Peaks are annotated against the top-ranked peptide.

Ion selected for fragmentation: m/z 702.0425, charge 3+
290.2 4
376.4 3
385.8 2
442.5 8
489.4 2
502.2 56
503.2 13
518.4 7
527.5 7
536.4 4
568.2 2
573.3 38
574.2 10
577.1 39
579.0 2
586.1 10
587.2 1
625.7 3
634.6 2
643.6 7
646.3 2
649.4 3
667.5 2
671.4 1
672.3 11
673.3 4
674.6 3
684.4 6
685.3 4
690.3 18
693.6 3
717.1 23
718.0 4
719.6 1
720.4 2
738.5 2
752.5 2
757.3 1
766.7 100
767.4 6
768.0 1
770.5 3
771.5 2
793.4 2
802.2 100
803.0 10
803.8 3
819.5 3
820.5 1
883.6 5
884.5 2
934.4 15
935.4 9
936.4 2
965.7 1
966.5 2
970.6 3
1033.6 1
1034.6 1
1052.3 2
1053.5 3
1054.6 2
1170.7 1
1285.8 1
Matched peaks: b13 2+ at 802.2, b12 2+ at 766.7, y4 at 502.2, b9-H2O 2+ at 577.1, y5 at 573.3, b11 2+ at 717.1, y8 at 934.4, y4 iso1 at 503.2, y6 at 672.3, y5 iso1 at 574.2, b9 2+ at 586.1, y8 iso1 at 935.4, b6 2+ at 442.5, b8-H2O 2+ at 527.5, b10 2+ at 643.6, b6 at 883.6, y6 iso1 at 673.3, y2 at 290.2, b8 2+ at 536.4, y7 at 819.5, b5 at 770.5, b7 at 970.6, b10-H2O 2+ at 634.6, b6 iso1 at 884.5, b9 at 1170.7, y7 iso1 at 820.5
Plausible peptides:
1. (+229.16)-VVNEVLSTVDFVAPDDR (99%)
Modifications: a TMT 6/10/11-plex tag on the N-terminus | Precursor mass error: +0.3 ppm | Matched intensity: 81% | Bond coverage: 10 of 16 | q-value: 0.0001 | Protein match: tRNA-dihydrouridine(20) synthase [NAD(P)+]-like (DUS2, Q9NX74) | Protein's organism: Homo sapiens | Observed mass: 2103.106 Da | Residues whose order the peaks leave open: V1-V5, P14-D15, D16-R17

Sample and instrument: Species sampled: Homo sapiens. The sample: fraction: 5. Enzymatic digestion was performed using trypsin. Spectra were acquired by CID fragmentation; the instrument was Orbitrap Fusion Lumos. MS2 resolution: low (0.5 m/z tolerance).